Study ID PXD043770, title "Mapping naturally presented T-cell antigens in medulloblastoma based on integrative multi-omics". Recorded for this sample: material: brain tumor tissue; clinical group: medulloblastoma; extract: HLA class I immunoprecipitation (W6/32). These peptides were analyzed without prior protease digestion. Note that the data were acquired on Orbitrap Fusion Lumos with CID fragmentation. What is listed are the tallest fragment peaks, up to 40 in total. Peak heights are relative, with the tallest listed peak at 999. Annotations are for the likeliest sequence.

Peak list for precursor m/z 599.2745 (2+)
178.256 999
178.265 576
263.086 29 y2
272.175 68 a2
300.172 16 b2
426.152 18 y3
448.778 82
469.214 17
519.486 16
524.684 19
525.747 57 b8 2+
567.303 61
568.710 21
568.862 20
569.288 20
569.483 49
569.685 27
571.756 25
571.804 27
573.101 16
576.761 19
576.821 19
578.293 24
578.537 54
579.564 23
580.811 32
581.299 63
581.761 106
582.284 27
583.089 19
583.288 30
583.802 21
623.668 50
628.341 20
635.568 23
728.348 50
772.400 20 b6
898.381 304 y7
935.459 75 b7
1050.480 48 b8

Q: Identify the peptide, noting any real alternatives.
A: WISKQEYDE
How sure: 0.95
Runners-up: none found

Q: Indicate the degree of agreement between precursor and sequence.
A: Calculated m/z: 599.2748; error: -0.4 ppm.

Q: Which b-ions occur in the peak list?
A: b2, b6, b7 and b8.